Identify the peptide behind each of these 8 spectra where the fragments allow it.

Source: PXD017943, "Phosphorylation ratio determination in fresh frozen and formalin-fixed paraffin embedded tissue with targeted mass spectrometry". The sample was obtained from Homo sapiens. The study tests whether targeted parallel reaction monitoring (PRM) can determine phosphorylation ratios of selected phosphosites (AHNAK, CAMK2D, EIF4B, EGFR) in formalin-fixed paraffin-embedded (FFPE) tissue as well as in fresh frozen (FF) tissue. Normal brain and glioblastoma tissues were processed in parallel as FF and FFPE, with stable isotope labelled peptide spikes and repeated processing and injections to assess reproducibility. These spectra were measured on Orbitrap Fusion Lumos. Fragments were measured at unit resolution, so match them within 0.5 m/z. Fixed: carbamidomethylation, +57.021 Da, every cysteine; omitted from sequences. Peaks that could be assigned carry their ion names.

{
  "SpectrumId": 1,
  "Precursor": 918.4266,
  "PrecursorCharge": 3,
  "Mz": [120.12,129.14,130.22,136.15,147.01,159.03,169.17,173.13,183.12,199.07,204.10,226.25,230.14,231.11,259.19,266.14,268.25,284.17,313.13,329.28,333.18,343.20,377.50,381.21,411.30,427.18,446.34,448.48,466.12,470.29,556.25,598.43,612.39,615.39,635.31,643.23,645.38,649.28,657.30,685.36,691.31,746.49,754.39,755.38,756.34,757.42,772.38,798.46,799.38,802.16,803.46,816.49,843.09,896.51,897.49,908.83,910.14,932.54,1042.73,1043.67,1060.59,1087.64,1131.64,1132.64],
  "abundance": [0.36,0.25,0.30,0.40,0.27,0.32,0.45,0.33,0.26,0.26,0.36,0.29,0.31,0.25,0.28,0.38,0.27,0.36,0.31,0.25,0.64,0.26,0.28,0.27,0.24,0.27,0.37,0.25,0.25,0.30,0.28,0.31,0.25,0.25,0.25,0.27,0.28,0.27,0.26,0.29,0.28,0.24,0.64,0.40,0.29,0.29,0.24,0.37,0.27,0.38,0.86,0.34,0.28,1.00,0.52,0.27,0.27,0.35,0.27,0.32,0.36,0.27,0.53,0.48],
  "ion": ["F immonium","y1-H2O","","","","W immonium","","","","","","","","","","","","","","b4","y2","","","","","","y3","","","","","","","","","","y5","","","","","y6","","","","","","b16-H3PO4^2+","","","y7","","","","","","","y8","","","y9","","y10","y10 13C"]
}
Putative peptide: SPSGPFCTPQS[+79.9663]PVSLAQEGTAQIWK 35%; alternatively SPSGPFCTPQSPVS[+79.9663]LAQEGTAQIWK 20%; alternatively S[+79.9663]PSGPFCTPQSPVSLAQEGTAQIWK 20%; alternatively SPSGPFCT[+79.9663]PQSPVSLAQEGTAQIWK 10%
The site of the modification is ambiguous.

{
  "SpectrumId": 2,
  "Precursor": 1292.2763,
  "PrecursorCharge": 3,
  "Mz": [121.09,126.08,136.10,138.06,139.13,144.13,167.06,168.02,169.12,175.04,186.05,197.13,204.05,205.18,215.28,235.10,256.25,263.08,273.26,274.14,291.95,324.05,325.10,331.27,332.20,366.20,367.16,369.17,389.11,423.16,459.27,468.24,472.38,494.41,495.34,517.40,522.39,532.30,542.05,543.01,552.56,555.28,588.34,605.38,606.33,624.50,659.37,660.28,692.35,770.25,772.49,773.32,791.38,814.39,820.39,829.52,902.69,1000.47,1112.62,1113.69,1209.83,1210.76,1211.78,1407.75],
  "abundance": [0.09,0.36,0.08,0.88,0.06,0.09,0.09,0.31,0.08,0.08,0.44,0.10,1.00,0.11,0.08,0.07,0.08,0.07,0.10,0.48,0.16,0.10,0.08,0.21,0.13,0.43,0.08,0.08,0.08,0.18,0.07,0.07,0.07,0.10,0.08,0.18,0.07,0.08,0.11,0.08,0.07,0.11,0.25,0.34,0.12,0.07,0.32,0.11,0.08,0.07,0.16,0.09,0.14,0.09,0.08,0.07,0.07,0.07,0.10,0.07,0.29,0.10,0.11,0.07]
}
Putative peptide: none found

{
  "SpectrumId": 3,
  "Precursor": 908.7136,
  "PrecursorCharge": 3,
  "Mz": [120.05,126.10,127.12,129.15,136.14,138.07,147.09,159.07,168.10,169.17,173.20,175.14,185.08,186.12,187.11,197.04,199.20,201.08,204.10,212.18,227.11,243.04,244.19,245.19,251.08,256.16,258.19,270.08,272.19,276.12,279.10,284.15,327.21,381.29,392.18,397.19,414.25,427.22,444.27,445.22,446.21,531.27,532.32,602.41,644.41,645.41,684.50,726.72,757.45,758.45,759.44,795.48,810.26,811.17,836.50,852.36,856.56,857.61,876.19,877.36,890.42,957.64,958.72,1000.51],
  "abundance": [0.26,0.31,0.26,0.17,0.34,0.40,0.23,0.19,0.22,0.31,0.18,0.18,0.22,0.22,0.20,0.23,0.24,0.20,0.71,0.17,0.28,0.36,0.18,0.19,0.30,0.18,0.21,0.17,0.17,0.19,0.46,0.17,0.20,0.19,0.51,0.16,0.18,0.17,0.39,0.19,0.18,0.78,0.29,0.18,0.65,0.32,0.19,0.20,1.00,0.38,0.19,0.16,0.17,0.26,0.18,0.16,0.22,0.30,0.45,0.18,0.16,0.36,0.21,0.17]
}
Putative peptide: no peptide assigned

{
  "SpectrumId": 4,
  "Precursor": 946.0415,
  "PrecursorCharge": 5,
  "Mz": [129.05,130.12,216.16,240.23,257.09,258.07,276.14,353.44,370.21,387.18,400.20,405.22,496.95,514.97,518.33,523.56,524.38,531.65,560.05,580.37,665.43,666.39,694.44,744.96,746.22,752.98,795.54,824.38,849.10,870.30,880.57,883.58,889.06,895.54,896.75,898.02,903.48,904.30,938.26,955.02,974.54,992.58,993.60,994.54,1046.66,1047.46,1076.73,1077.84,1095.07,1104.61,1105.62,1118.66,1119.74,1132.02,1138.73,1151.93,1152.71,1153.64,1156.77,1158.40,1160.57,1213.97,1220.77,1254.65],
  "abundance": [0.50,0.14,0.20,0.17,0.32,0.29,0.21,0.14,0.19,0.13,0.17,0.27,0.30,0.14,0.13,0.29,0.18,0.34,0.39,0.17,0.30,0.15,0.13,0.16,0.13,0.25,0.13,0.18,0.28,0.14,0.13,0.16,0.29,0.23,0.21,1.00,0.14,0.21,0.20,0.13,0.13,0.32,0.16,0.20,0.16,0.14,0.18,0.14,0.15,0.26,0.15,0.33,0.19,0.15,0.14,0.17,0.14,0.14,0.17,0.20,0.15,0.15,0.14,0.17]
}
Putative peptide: none found

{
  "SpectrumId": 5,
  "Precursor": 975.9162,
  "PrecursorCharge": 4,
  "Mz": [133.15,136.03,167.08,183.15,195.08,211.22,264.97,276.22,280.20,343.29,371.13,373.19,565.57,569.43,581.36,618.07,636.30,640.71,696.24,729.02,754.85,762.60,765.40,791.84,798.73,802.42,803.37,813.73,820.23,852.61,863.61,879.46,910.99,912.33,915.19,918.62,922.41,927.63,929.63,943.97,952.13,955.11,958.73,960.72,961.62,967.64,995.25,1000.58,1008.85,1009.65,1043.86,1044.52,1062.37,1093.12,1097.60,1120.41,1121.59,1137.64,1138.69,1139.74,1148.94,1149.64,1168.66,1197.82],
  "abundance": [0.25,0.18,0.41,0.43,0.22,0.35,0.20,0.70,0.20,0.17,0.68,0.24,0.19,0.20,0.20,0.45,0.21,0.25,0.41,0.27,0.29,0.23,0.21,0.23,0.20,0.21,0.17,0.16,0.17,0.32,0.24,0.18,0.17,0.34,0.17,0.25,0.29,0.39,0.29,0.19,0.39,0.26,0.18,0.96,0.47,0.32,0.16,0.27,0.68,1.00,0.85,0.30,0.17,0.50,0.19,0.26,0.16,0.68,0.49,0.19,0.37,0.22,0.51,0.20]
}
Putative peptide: not identified

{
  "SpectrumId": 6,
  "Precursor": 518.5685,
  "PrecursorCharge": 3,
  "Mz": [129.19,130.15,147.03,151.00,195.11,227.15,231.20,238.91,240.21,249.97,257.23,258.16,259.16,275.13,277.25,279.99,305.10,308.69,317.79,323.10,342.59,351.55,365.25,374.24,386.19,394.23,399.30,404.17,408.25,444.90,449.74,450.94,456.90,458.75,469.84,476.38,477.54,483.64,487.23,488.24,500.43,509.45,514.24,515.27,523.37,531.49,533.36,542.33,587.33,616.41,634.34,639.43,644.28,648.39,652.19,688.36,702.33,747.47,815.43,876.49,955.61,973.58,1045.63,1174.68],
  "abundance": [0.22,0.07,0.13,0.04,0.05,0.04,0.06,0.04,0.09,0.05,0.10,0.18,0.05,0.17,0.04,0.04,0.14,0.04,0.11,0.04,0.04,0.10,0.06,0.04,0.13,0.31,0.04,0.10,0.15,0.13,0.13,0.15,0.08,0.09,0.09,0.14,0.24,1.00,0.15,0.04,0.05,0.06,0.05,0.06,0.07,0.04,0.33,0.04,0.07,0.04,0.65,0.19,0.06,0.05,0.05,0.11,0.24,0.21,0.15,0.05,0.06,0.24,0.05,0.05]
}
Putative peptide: unknown

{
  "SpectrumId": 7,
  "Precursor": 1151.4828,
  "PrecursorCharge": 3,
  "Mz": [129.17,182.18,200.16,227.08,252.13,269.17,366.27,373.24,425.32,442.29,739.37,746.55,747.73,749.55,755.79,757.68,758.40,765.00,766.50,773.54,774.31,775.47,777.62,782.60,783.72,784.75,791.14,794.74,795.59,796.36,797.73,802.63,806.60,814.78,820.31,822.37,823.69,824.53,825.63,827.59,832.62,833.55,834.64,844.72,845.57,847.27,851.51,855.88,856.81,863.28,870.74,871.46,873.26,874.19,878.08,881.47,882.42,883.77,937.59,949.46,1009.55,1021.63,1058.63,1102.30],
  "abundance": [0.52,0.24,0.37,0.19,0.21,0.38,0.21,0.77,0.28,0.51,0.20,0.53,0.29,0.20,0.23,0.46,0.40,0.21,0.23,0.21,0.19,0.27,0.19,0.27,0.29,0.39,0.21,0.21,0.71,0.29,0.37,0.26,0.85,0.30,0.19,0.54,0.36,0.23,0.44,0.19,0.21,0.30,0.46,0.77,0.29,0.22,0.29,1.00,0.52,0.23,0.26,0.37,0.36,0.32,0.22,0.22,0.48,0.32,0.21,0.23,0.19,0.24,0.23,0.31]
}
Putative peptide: unassigned

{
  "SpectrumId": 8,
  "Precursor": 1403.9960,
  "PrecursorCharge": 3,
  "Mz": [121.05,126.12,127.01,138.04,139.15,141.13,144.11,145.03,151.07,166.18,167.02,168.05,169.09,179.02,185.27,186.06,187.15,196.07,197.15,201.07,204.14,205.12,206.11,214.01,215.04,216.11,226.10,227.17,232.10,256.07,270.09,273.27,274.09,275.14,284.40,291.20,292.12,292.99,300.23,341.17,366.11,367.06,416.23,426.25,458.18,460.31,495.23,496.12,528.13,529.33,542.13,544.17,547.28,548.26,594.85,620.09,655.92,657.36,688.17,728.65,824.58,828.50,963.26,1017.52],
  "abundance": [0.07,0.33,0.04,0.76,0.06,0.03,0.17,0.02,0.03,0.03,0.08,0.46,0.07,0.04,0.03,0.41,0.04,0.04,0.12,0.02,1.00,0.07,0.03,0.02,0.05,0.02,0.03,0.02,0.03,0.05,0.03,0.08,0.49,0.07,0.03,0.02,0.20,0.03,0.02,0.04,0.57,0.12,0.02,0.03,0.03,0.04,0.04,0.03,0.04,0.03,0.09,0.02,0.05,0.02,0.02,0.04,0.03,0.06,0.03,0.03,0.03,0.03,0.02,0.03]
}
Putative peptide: none found